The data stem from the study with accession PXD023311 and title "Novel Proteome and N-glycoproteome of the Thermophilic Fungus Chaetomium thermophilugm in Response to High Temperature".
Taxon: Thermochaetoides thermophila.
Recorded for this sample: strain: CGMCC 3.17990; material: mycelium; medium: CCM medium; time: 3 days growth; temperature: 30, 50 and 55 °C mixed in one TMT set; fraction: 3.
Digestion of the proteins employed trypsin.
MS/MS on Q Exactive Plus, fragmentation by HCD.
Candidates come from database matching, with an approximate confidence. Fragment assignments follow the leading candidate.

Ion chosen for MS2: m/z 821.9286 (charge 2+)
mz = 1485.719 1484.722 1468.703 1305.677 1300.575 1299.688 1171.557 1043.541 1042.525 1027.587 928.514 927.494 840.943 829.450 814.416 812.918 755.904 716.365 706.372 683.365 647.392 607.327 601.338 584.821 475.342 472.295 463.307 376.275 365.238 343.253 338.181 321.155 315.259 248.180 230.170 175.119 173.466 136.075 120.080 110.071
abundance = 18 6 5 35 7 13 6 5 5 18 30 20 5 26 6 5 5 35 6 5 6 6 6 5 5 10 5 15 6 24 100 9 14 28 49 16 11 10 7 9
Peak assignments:
y1	175.12
y2	338.18
y6	814.42
y7	927.49
y8	1042.53
y9	1171.56
b1	343.25
b2	472.30
b3	601.34
b4	716.37
b5	829.45
b6	928.51
b7	1027.59
b9	1305.68
y2-NH3	321.16
a1	315.26
precursor-H2O 2+	812.92
imm. Y	136.08
intact tag	230.17
Proposed sequence: [TMT6plex]-LEEDIVVYDYR
Chance of being right: 99%
PTMs: a TMT 6/10/11-plex tag on the N-terminus
Chemical formula: C72[13C]4H116N15[15N]O24
Monoisotopic mass: 1641.8453 Da
Share of listed intensity explained: 70%
Bonds covered: 9 of 10
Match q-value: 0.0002
Species: Chaetomium thermophilum
Precursor neutral mass: 1641.843 Da
Order not shown by the fragments: Y8-D9